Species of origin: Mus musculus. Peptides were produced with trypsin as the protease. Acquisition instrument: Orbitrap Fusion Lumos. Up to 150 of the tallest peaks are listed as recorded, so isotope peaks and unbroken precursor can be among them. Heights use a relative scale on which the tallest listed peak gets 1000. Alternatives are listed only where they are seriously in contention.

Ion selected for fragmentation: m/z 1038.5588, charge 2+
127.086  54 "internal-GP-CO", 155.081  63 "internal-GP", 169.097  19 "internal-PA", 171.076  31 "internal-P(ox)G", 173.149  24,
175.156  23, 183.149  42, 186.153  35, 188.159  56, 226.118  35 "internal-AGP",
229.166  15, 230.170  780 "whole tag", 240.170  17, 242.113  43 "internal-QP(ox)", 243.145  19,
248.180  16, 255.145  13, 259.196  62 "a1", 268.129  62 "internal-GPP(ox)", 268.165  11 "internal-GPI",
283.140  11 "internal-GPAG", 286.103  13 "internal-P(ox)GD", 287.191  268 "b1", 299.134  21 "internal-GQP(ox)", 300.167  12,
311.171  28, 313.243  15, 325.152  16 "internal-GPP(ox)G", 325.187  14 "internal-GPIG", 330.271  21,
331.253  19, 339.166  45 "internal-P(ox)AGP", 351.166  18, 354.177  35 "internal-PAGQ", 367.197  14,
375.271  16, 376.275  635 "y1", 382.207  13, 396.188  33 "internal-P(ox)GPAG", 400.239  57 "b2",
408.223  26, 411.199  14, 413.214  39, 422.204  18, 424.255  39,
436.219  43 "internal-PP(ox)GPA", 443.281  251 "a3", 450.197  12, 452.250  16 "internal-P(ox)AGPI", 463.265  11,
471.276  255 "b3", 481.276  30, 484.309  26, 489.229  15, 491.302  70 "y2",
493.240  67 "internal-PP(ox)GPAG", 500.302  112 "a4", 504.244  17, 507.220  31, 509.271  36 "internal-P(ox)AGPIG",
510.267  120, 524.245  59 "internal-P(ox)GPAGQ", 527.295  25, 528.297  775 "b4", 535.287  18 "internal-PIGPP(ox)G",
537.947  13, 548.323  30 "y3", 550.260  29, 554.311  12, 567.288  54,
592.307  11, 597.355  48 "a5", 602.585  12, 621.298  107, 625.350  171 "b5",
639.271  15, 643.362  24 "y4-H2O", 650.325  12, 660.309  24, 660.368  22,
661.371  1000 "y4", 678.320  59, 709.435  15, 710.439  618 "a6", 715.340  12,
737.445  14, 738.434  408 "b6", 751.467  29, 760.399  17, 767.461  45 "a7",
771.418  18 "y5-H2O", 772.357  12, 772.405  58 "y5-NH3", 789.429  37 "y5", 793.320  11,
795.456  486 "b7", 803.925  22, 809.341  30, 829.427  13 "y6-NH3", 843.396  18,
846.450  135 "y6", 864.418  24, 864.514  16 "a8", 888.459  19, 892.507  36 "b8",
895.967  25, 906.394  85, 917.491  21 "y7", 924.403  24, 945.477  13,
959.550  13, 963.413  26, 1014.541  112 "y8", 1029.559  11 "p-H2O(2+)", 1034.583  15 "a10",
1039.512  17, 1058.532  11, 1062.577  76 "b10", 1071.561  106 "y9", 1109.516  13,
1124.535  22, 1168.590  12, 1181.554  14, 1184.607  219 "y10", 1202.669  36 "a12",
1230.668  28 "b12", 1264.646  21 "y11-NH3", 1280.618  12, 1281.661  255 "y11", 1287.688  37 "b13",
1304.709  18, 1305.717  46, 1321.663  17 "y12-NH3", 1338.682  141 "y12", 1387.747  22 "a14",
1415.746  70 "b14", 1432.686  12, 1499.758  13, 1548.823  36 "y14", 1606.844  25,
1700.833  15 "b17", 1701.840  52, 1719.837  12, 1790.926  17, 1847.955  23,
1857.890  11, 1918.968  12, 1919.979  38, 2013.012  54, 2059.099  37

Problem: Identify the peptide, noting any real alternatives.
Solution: (tmt)-GP(ox)AGPIGPP(ox)GPAGQP(ox)GDK(tmt)
Probability correct: 0.90

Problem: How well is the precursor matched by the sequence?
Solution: theoretical_mz=1038.5599; error=-1.1 ppm.

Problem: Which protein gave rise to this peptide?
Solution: Collagen alpha-1(III) chain (Col3a1, P08121), residues 761 to 778.